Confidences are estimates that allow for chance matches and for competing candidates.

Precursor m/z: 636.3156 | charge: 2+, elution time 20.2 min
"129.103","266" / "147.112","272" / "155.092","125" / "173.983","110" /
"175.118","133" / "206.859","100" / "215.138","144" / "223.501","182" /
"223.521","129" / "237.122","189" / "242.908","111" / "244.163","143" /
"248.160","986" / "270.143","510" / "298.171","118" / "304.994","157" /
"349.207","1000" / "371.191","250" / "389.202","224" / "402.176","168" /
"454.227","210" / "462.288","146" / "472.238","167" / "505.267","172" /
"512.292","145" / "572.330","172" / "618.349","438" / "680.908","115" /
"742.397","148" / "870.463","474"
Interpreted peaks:
  175.118 y(1)
  512.292 y(4)
  742.397 y(6)
  870.463 y(7)
  402.176 b(3)
  237.122 a(2)
Best hit: TYHQMVLHSR (probable, 90%)
Modifications: none | Calculated mass: 1270.6241 Da | Explained intensity: 17% | Cleavages seen: 4 of 9 | Protein match: Zinc finger protein 516 (Znf516, Q7TSH3) | Residues: 515-524 | Species: Mus musculus | Residues the ladder does not order: T1-H3, M5-V6, L7-S9

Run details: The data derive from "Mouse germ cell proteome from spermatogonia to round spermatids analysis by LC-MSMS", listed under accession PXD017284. The sample derives from Mus musculus. The sample: material: male germ cells; fraction: fraction 4. Peptides were produced with trypsin as the protease. Instrument and fragmentation method: Q Exactive HF, HCD.